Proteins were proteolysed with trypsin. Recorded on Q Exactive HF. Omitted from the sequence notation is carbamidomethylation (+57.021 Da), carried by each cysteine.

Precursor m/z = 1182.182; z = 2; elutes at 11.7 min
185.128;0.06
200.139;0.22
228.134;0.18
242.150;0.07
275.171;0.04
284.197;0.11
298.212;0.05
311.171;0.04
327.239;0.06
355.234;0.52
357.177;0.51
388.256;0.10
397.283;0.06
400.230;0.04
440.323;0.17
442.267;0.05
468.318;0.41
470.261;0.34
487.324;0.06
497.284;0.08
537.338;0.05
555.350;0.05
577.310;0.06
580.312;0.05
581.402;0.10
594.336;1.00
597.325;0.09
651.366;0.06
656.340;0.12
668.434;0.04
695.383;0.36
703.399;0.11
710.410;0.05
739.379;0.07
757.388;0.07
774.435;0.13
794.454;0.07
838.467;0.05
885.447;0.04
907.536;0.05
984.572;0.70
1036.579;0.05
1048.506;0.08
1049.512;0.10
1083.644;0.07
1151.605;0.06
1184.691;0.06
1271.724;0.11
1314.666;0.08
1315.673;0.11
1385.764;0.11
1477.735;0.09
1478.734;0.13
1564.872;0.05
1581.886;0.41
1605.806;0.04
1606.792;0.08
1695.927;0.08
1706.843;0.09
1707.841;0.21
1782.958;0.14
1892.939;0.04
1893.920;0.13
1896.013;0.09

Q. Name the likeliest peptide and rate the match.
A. AIIGIISNPVNSTVPIASEVLQK (99%)

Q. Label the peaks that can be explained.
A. 275.171 (y2) | 388.256 (y3) | 487.324 (y4) | 703.399 (y6) | 774.435 (y7) | 984.572 (y9) | 1083.644 (y10) | 1184.691 (y11) | 1271.724 (y12) | 1385.764 (y13) | 1581.886 (y15) | 1695.927 (y16) | 1782.958 (y17) | 185.128 (b2) | 298.212 (b3) | 355.234 (b4) | 468.318 (b5) | 581.402 (b6) | 668.434 (b7) | 1564.872 (y15-NH3) | 327.239 (a4) | 440.323 (a5) | 284.197 (internal IIG) | 311.171 (internal NPV) | 397.283 (internal IIGI) | 470.261 (internal EVLQ) | 597.325 (internal PIASEV)

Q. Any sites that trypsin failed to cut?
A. There are none.

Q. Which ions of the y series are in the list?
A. y2, y3, y4, y6, y7, y9, y10, y11, y12, y13, y15, y16 and y17.

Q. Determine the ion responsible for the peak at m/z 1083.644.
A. Ion: y10. m/z: 1083.644. Corresponds to the last 10 residues (VPIASEVLQK), charge 1+.

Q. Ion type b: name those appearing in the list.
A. b2, b3, b4, b5, b6 and b7.